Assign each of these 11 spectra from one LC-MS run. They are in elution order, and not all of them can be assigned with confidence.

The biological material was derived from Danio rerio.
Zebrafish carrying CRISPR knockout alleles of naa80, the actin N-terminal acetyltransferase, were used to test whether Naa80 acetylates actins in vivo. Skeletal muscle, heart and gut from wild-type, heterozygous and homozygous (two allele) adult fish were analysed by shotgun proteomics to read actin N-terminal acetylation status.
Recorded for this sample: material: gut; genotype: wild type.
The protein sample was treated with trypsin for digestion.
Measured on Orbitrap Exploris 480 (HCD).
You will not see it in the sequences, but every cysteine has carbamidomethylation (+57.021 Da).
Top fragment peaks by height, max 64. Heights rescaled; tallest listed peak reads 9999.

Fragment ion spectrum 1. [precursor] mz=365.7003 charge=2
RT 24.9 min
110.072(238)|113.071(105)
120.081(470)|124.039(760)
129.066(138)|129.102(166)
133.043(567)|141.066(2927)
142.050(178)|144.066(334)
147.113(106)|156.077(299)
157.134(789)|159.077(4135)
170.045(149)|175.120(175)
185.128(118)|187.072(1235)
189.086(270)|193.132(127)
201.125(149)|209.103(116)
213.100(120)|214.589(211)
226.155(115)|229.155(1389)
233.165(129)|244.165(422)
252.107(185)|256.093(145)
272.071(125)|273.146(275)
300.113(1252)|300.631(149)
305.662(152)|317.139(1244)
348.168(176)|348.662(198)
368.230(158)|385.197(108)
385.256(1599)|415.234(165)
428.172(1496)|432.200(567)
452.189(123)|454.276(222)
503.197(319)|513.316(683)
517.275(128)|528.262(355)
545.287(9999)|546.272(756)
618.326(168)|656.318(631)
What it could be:
1. AIMGNPK | 40%
Peaks accounted for: y1 +K at 147.113; y2 +P at 244.165; y4 +GN at 415.234; y5 +M at 546.272; b2 +AI at 185.128; y1-H2O at 129.102; y2-H2O at 226.155; a2 at 157.134

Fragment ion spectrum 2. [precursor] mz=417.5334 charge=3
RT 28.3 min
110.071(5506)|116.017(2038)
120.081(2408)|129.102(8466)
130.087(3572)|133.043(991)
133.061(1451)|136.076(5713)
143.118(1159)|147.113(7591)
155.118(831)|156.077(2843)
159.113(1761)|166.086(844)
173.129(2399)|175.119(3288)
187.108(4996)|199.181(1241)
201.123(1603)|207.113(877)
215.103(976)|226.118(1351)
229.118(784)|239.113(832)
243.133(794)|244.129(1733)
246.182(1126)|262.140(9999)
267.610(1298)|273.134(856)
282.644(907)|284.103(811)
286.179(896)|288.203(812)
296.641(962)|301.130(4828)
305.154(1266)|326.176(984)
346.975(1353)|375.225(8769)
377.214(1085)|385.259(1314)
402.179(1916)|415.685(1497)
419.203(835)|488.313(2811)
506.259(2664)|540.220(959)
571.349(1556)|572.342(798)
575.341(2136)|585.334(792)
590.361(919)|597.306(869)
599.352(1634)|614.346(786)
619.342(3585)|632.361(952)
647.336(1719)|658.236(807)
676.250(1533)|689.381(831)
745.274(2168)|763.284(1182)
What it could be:
1. YHTCGGSLIDK | 99%
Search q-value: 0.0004
From protein: pancreatic elastase II (ela2l, Q7SZ51)
Peaks accounted for: y1 +K at 147.113; y2 +D at 262.140; y3 +I at 375.225; y4 +L at 488.313; y5 +S at 575.341; y6 +G at 632.361; y7 +G at 689.381; b2 +YH at 301.130; b3 +T at 402.179; b6 +CGG at 676.250; b7 +S at 763.284; y1-H2O at 129.102; y1-NH3 at 130.087; y2-H2O at 244.129; y6-H2O at 614.346; b6-H2O at 658.236; b7-H2O at 745.274; a2 at 273.134; internal SL-CO at 173.129; internal SL at 201.123; internal ID at 229.118; internal HT at 239.113; immonium H at 110.071; immonium C(cam) at 133.043; immonium Y at 136.076

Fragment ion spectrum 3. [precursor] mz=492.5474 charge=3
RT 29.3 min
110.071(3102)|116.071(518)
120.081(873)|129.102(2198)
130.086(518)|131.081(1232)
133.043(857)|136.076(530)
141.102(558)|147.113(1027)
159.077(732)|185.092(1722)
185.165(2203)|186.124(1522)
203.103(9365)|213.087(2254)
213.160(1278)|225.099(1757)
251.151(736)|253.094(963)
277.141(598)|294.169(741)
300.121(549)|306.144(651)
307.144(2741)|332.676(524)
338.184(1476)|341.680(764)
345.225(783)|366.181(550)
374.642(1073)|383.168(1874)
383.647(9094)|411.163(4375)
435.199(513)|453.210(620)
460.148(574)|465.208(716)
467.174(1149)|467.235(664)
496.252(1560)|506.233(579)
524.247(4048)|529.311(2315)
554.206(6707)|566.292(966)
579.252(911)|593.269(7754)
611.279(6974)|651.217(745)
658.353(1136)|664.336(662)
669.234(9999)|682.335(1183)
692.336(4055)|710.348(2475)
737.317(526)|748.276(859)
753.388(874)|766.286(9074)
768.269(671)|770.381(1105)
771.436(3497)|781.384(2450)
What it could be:
1. SADHISVPDSCCK | 99%
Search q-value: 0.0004
From protein: Tetraspanin (cd63, Q6P2T9)
Peaks accounted for: y1 +K at 147.113; y2 +C at 307.144; y3 +C at 467.174; y4 +S at 554.206; y5 +D at 669.234; y6 +P at 766.286; y6++ at 383.647; b2 +SA at 159.077; b4 +DH at 411.163; b5 +I at 524.247; b6 +S at 611.279; b6++ at 306.144; b7 +V at 710.348; y1-H2O at 129.102; y1-NH3 at 130.086; y5-H2O at 651.217; y6-H2O at 748.276; y6-H2O++ at 374.642; b5-H2O at 506.233; b6-H2O at 593.269; b7-H2O at 692.336; a2 at 131.081; a4 at 383.168; a5 at 496.252; internal PD-CO at 185.092; internal PD at 213.087; internal DH-CO at 225.099; internal HI at 251.151; internal DH at 253.094; internal PDS at 300.121; internal HIS at 338.184; internal DHIS at 453.210; internal PDSC at 460.148; immonium H at 110.071; immonium C(cam) at 133.043

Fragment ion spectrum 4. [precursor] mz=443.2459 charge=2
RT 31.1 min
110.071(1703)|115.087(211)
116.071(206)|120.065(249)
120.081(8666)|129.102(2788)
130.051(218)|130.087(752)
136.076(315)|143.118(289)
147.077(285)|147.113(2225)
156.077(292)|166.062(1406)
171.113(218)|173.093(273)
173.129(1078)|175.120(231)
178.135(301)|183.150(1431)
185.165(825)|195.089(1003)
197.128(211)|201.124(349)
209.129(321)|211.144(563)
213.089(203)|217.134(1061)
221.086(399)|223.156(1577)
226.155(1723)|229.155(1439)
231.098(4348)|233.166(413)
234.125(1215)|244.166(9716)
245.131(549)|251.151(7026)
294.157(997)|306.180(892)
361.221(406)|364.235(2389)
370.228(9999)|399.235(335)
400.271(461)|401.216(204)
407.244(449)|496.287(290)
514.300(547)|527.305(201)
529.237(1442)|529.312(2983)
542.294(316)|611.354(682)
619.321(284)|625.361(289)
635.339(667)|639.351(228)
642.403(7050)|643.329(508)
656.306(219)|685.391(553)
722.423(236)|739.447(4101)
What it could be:
1. LHIYDPK | 95%
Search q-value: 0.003
From protein: UDP-glucose 6-dehydrogenase (ugdh, A8WGP7)
Peaks accounted for: y1 +K at 147.113; y2 +P at 244.166; y5 +IYD at 635.339; b2 +LH at 251.151; b3 +I at 364.235; y1-H2O at 129.102; y1-NH3 at 130.087; y2-H2O at 226.155; a2 at 223.156; immonium H at 110.071; immonium Y at 136.076

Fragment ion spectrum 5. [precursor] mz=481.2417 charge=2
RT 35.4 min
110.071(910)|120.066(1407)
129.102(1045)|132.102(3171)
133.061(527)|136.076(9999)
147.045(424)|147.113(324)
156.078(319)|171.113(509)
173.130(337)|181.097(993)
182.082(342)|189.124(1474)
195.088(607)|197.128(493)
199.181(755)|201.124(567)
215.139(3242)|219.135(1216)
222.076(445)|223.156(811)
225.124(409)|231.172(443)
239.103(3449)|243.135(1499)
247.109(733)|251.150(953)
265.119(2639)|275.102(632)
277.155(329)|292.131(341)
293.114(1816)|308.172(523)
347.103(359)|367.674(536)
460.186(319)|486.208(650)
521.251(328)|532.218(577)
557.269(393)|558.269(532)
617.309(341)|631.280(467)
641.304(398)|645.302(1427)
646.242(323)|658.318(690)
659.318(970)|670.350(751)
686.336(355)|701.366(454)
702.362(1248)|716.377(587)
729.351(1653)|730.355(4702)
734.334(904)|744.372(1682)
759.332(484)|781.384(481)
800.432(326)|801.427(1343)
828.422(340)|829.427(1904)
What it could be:
1. YQGHIGSSL | 55%
Peaks accounted for: y1 +L at 132.102; y2 +S at 219.135; y7 at 670.350; b2 +YQ at 292.131; b4 +GH at 486.208; y2-H2O at 201.124; y8-NH3 at 781.384; b2-NH3 at 275.102; internal GHI at 308.172; immonium H at 110.071; immonium Y at 136.076

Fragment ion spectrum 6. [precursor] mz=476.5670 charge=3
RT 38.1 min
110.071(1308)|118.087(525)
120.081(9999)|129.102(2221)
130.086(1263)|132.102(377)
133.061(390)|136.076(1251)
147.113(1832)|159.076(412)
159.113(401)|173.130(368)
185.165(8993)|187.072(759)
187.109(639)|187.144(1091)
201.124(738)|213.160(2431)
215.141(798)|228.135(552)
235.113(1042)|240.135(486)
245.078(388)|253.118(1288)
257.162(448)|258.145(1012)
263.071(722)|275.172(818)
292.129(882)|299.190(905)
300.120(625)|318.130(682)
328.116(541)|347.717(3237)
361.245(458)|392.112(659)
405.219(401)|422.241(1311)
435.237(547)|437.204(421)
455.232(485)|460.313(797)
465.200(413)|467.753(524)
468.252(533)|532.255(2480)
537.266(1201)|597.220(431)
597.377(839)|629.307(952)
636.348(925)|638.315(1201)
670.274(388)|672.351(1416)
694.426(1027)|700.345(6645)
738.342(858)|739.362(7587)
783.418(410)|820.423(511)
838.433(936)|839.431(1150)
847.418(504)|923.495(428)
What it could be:
1. M[Oxidation]DEINDPHVTIK | 99%
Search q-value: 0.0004
From protein: Cytochrome c oxidase subunit 2 (mt-co2, Q9MIY7)
Peaks accounted for: y1 +K at 147.113; y3 +TI at 361.245; y4 +V at 460.313; y5 +H at 597.377; y5++ at 299.190; y6 +P at 694.426; y6++ at 347.717; y8 +ND at 923.495; b2 +M[Oxidation]D at 263.071; b3 +E at 392.112; y1-H2O at 129.102; y1-NH3 at 130.086; b3-CH4SO at 328.116; precursor-CH4SO+++ at 455.232; immonium H at 110.071

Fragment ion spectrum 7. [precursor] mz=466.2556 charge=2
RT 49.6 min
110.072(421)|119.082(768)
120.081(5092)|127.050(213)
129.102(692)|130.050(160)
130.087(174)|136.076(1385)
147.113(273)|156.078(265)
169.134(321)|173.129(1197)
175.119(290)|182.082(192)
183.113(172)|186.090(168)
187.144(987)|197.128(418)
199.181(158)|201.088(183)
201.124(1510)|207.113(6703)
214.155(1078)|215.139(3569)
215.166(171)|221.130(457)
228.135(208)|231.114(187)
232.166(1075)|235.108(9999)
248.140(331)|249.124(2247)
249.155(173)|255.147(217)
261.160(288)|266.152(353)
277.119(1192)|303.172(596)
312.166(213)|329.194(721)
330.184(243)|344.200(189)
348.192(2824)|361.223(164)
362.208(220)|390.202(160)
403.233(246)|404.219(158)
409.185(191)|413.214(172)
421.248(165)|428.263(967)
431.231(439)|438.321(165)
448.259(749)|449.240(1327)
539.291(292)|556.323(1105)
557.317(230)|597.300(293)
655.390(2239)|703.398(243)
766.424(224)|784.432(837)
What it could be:
1. FEVQVGPR | 99%
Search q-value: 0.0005
Peaks accounted for: y1 +R at 175.119; y3 +GP at 329.194; y4 +V at 428.263; y5 +Q at 556.323; y6 +V at 655.390; y7 +E at 784.432; b2 +FE at 277.119; y2-NH3 at 255.147; y3-NH3 at 312.166; y5-NH3 at 539.291; y7-H2O at 766.424; a2 at 249.124; a3 at 348.192; immonium F at 120.081

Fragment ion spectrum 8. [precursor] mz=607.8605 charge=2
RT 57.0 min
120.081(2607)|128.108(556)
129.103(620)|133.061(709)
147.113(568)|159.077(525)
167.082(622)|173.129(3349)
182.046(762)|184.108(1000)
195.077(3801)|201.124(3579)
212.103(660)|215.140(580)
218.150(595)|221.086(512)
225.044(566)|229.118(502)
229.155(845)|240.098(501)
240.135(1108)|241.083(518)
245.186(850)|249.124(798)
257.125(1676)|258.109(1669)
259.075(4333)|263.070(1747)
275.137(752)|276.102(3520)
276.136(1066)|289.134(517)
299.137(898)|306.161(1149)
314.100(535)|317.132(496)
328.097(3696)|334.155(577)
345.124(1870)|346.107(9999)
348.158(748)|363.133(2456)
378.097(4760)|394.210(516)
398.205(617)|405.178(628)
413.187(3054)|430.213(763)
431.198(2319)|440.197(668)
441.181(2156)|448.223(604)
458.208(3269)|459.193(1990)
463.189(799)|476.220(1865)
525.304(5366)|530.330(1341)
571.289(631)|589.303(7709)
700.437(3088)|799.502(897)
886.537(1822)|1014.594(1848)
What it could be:
1. VTGASVGIGAAIAK | 99%
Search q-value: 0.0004
Peaks accounted for: y1 +K at 147.113; y2 +A at 218.150; y6 at 530.330; y8 +GI at 700.437; y9 +V at 799.502; y10 +S at 886.537; y12 +GA at 1014.594; b2 +VT at 201.124; y1-H2O at 129.103; b3-H2O at 240.135; b5-H2O at 398.205; a2 at 173.129

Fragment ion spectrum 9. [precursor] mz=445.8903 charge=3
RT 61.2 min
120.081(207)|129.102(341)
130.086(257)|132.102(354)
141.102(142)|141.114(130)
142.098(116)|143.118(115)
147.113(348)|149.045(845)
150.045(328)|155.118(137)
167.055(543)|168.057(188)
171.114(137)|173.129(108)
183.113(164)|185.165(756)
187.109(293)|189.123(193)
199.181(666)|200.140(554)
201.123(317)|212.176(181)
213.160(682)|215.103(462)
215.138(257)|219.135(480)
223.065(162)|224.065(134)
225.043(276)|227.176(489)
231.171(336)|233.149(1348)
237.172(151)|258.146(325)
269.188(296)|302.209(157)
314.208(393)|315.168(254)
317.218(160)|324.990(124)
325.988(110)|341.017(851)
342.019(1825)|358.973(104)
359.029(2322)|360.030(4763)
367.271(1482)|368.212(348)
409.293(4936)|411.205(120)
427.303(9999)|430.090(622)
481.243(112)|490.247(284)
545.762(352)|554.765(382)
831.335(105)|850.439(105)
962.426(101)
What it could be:
1. NIEEDFRDGLK | 90%
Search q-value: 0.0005
Peaks accounted for: y1 +K at 147.113; y3 +GL at 317.218; y6++ +FRD at 368.212; y7 +D at 850.439; y8++ +E at 490.247; y9++ +E at 554.765; y1-H2O at 129.102; y1-NH3 at 130.086; y8-H2O++ at 481.243; y9-H2O++ at 545.762; a2 at 200.140; immonium F at 120.081

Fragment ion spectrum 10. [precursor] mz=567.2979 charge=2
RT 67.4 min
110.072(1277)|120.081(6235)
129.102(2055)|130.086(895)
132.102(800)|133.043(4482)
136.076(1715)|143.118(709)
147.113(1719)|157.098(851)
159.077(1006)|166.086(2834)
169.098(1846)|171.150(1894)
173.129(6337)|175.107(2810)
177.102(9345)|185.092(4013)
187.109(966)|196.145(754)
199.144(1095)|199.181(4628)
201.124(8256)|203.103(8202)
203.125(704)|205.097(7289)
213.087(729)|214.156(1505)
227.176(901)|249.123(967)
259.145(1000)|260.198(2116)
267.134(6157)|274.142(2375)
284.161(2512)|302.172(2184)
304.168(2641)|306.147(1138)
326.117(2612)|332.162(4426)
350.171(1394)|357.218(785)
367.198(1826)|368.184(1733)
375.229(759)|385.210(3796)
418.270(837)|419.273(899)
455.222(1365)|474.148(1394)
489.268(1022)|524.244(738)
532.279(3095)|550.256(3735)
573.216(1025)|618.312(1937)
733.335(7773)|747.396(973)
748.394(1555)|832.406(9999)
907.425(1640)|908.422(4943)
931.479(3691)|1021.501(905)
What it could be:
1. LLCDDVTGLK | 80%
Peaks accounted for: y1 +K at 147.113; y2 +L at 260.198; y4 +TG at 418.270; y7 +DDV at 747.396; y8 +C at 907.425; b2 +LL at 227.176; y1-H2O at 129.102; y1-NH3 at 130.086; a2 at 199.181; immonium C(cam) at 133.043

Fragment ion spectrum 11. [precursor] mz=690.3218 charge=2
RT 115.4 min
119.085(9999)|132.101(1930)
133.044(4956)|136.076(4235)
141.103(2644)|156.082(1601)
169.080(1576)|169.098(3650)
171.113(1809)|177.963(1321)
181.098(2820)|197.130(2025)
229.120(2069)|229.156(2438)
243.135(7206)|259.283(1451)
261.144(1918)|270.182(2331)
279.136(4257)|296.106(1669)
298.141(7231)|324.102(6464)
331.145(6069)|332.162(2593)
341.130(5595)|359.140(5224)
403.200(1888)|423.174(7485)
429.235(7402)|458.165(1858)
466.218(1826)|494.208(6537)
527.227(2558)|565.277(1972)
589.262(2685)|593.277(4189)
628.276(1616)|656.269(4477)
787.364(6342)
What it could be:
1. YCVAVPTCPAEL | 99%
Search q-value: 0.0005
Peaks accounted for: y1 +L at 132.101; y2 +E at 261.144; y4 +PA at 429.235; y5 +C at 589.262; y7 +PT at 787.364; b2 +YC at 324.102; b3 +V at 423.174; b4 +A at 494.208; b5 +V at 593.277; y2-H2O at 243.135; a2 at 296.106; a5 at 565.277; internal VAV at 270.182; internal PAE at 298.141; internal CVA at 331.145; internal PTC-H2O at 341.130; internal PTC at 359.140; internal PTCPA at 527.227; internal PTCPAE at 656.269; immonium C(cam) at 133.044; immonium Y at 136.076